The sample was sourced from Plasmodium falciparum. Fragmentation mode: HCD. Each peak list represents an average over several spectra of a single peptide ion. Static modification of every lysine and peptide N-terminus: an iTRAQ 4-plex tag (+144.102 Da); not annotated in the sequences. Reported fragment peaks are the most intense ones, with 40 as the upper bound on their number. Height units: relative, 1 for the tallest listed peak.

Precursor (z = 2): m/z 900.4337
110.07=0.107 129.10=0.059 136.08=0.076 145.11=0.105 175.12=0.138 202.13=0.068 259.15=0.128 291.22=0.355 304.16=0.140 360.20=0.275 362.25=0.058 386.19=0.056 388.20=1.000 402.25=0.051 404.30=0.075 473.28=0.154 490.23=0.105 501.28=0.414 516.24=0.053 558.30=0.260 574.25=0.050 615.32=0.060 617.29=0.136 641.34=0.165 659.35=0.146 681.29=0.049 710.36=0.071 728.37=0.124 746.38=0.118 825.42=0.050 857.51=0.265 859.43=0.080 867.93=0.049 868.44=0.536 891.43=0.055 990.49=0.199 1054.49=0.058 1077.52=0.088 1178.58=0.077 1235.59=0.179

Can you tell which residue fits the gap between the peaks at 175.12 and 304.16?
They sit 129.04 apart, and that matches glutamate (E) (residue mass 129.04).

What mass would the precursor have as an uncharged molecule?
1798.853 Da, obtained as 2 × (m/z − 1.00728).

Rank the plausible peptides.
GGEIGTSPYITM[+15.9949]EER, very strong

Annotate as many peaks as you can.
175.12 y(1)
304.16 y(2)
681.29 y(5)
1054.49 y(8)
202.13 b(1)
259.15 b(2)
388.20 b(3)
501.28 b(4)
558.30 b(5)
659.35 b(6)
746.38 b(7)
516.24 y(4)-CH4SO
617.29 y(5)-CH4SO
990.49 y(8)-CH4SO
1077.52 y(9)-CH4SO
1178.58 y(10)-CH4SO
1235.59 y(11)-CH4SO
641.34 b(6)-H2O
728.37 b(7)-H2O
825.42 b(8)-H2O
360.20 a(3)
473.28 a(4)
868.44 precursor-CH4SO^2
891.43 precursor-H2O^2
136.08 immonium Y
145.11 cleaved tag

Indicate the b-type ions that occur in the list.
b1, b2, b3, b4, b5, b6 and b7.

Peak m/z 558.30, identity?
The ion b(5) accounts for m/z 558.30: the first 5 residues (GGEIG), charge 1+.